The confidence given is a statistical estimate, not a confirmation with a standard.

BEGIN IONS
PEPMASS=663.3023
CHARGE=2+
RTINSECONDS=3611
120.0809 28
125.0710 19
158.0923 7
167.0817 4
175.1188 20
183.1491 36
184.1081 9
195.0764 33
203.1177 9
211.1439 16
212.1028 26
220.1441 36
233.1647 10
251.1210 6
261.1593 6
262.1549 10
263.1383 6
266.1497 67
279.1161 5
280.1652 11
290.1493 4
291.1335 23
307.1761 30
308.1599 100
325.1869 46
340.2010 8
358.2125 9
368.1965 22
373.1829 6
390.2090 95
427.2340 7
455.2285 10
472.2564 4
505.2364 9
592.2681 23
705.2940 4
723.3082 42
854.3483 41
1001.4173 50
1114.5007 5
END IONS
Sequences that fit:
1. NPIFMMSDSGAR, probability 0.99
Theoretical neutral mass: 1324.5904 Da
Precursor error: -0.3 ppm
Explained intensity: 75%
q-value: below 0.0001
Taxon: Priestia megaterium
Precursor neutral mass: 1324.590 Da
Order not fixed by the main ion series: N1-P2, S9-A11
Assignments: imm. F (120.0809), y1-NH3 (158.0923), y1 (175.1188), int. PI-CO (183.1491), a2 (184.1081), b2-NH3 (195.0764), int. PI (211.1439), b2 (212.1028), int. IF-CO (233.1647), int. FM-CO (251.1210), int. IF (261.1593), int. FM (279.1161), b3-H2O (307.1761), b3-NH3 (308.1599), b3 (325.1869), int. PIF (358.2125), y4-NH3 (373.1829), y4 (390.2090), b4-NH3 (455.2285), b4 (472.2564), y5 (505.2364), y6 (592.2681), y7-H2O (705.2940), y7 (723.3082), y8 (854.3483), y9 (1001.4173), y10 (1114.5007)

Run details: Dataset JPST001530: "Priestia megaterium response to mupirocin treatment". This one is from Priestia megaterium NBRC 15308 = ATCC 14581. The sample: strain: NBRC 15308 (ATCC 14581). Digestion was done with trypsin. Data were collected on Q Exactive.